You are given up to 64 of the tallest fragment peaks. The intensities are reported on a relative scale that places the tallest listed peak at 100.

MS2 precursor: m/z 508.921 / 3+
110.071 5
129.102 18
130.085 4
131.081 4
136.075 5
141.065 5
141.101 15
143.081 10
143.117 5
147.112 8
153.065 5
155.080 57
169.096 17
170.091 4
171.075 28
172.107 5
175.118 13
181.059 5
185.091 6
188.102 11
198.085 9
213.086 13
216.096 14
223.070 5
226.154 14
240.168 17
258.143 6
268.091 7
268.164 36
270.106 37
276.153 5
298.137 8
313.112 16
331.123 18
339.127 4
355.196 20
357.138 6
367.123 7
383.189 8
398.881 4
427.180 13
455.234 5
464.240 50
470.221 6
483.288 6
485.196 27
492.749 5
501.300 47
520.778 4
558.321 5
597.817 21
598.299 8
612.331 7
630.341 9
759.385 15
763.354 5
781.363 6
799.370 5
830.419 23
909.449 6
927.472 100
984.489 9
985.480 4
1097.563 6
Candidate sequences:
1) [Carbamidomethyl]-ASDPGLPAEEPKEK | leaning, 70%
2) something else | doubtful, 30%
Neutral mass: 1523.741 Da
Annotation: 129.102 is y1-H2O, 130.085 is y1-NH3, 141.101 is internal PA-CO, 147.112 is y1, 155.080 is internal PG, 169.096 is internal PA, 185.091 is internal DP-CO, 188.102 is a2, 198.085 is b2-H2O, 213.086 is internal DP, 216.096 is b2, 226.154 is internal PK, 258.143 is y2-H2O, 268.164 is internal PGL, 270.106 is internal DPG, 276.153 is y2, 298.137 is internal PAE, 313.112 is b3-H2O, 331.123 is b3, 355.196 is internal EPK, 357.138 is internal SDPG, 383.189 is internal DPGL, 398.881 is y11^3, 427.180 is internal PAEE, 455.234 is y8-H2O^2, 464.240 is y8^2, 483.288 is y4-H2O, 485.196 is b5, 501.300 is y4, 520.778 is y9^2, 597.817 is y11^2, 612.331 is y5-H2O, 630.341 is y5, 759.385 is y6, 830.419 is y7, 927.472 is y8

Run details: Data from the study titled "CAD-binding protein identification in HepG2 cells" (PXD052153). This one is from Homo sapiens. Recorded for this sample: strain: HepG2; material: cell lysate; genotype: stable expression of FLAG-tagged CAD; treatment: pull-down with bait FLAG-CAD; extract: anti-FLAG M2 affinity purification, on-bead tryptic digest. Digestion enzyme: trypsin. Spectra were acquired by HCD fragmentation; the instrument was Q Exactive.